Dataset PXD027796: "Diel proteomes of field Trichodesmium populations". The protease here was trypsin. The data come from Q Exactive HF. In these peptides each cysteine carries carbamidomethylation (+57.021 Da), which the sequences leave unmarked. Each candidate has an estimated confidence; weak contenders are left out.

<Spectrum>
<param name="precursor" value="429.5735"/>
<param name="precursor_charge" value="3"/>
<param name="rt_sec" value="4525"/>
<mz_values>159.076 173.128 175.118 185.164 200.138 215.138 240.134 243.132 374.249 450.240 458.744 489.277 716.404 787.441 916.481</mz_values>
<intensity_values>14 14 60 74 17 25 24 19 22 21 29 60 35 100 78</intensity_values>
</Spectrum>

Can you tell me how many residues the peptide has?
A total of 12 residues.

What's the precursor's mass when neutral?
The value is 1285.699 Da, the product of (m/z − 1.00728) and 3.

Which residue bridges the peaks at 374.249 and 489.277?
Between the peaks lies a gap of 115.028, matching aspartate (D), for which the residue mass is 115.027.

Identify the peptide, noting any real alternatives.
1) GTVIEANLDKAR [0.99]

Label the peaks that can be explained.
- y7, 787.44
- y8, 916.48
- y1, 175.12
- y4, 489.28
- y6, 716.40
- y8(2+), 458.74
- internal IE-CO, 215.14
- b3-H2O, 240.13
- y3, 374.25
- internal IE, 243.13
- internal KA, 200.14
- b2, 159.08

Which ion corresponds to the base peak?
Peak m/z 787.441 -> y7: the last 7 residues (ANLDKAR), charge 1+.